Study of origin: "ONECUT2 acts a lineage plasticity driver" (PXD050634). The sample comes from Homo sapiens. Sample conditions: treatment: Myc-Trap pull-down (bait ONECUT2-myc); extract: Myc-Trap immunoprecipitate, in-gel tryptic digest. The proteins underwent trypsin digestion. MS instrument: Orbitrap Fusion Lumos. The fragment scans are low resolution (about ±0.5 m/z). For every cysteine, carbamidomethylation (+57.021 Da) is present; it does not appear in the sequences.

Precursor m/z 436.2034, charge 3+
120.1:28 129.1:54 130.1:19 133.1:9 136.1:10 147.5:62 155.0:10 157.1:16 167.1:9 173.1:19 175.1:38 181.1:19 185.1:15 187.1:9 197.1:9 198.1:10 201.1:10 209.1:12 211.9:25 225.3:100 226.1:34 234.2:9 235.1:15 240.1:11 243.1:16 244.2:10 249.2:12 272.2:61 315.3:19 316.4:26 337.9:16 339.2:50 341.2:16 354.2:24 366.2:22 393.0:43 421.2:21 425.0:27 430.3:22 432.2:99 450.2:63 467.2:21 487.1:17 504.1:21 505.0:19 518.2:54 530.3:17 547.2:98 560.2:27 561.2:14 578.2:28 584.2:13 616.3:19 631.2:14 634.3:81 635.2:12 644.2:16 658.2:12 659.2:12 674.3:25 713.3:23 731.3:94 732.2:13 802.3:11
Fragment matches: y1 (175.1); y2 (272.2); y4 (560.2); y5 (674.3); y5^2 (337.9); y6 (802.3); b2 (243.1); b8^2 (518.2); y1-H2O (157.1); b4-H2O (487.1); prec-H2O^3 (430.3); imm. F (120.1)
Peptide call: QNDFQNCKPR
How sure: confident, 99%
Alternatives: none
Modified residues: only the fixed ones; Formula: C53H83N19O18S; Calculated monoisotopic mass: 1305.5884 Da; Precursor error: -0.0 ppm; Intensity explained: 19%; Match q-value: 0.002; Organism: Homo sapiens; Observed mass: 1305.588 Da; Order taken from the database: Q1-N2, D3-F4, C7-K8